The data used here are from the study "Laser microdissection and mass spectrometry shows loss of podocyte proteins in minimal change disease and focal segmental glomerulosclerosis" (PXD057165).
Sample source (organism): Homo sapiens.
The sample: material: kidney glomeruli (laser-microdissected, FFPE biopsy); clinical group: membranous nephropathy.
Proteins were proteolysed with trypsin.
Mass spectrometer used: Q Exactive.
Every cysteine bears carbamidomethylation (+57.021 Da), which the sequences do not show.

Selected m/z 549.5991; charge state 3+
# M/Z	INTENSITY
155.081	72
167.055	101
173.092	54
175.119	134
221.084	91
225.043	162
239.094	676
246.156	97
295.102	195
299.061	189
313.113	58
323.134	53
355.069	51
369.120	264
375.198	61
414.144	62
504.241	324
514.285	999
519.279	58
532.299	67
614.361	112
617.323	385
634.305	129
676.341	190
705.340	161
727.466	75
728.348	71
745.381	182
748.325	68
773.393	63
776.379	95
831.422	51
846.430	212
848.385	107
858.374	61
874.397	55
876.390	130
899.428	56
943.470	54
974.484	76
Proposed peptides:
1) EAACLQQTQIEEAR | confident, 99%
Molecular formula: C66H111N21O26S
Intensity explained: 26%
Bond coverage: 8 of 13
From protein: Agrin (AGRN, O00468)
Species: Homo sapiens
Fragment ions:
617.323 → y5
504.241 → y4
846.430 → y7
745.381 → y6
175.119 → y1
246.156 → y2
974.484 → y8
414.144 → b4-H2O
375.198 → y3
173.092 → a2